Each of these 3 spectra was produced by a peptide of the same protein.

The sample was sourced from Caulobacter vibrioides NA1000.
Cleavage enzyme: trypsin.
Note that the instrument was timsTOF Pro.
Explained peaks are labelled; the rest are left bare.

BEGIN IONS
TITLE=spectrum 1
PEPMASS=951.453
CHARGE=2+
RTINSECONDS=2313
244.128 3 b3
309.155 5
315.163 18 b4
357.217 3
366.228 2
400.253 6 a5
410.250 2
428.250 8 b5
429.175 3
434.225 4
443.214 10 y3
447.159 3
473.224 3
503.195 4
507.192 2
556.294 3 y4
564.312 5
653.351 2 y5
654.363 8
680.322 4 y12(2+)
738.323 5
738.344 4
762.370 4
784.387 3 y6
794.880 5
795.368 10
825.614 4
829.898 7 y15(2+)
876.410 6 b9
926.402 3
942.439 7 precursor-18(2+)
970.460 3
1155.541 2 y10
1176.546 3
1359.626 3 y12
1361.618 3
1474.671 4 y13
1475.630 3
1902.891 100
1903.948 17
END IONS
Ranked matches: {"SGVAIN(+0.98)GFEGGQMPLHMR": "firm"}

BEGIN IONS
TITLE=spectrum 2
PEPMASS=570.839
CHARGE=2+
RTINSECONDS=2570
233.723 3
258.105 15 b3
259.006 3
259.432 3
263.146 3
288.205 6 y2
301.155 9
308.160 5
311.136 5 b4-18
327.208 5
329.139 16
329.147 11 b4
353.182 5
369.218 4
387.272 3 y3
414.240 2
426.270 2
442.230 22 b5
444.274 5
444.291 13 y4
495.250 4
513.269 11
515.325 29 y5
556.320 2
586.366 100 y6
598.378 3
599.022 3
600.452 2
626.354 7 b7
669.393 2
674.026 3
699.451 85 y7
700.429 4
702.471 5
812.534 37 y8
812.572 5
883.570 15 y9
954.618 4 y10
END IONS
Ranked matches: {"DAAALIAAGVIR": "firm"}

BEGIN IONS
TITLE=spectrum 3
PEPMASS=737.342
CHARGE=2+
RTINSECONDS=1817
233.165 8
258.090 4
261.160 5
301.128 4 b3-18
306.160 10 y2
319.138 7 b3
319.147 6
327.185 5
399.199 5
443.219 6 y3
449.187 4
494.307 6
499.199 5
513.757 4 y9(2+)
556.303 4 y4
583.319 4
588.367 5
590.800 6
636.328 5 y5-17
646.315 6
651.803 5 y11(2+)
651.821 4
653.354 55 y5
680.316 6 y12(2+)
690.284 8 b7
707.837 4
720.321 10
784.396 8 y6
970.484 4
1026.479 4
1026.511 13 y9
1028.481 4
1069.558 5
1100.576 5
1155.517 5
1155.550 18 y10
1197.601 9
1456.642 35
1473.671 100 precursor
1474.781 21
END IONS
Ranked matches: {"NGFEGGQMPLHMR": "firm"}

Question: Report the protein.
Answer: Large ribosomal subunit protein uL15 (rplO, B8H4F3).

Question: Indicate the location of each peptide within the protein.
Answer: SGVAINGFEGGQMPLHMR (43-60), NGFEGGQMPLHMR (48-60), DAAALIAAGVIR (98-109).

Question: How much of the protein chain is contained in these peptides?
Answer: 30 of its 161 residues (19%).